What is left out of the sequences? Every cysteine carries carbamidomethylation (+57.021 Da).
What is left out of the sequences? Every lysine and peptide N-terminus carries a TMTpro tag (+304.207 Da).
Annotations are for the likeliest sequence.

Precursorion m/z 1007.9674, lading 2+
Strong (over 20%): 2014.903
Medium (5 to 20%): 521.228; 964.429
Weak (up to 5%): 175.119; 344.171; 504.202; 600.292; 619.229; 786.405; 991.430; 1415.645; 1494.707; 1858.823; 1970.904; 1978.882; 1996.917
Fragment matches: 175.119 -> y1, 344.171 -> y2-NH3, 504.202 -> y3-NH3, 521.228 -> y3, 600.292 -> b3, 619.229 -> y4-NH3, 991.430 -> y8-NH3, 1415.645 -> y11, 1494.707 -> b11
Rank 1: GTDIMYTGTLDCWR and a sodium ion in place of a proton (+21.982 Da), position not fixed by the fragments
Estimated probability: 0.40
Not ruled out: nothing close
Observed mass: 2013.920 Da

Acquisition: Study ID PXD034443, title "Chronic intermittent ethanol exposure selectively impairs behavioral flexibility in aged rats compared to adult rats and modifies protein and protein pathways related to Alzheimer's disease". Organism: Rattus norvegicus. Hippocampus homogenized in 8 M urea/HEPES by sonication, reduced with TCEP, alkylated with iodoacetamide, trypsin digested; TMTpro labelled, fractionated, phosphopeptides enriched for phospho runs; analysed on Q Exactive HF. Experimental condition: material: hippocampus; time: aged (70 weeks old at start); tmt mix: ethanol gavage and water gavage rats; fraction: 24. For digestion, trypsin was used. Run on Q Exactive HF.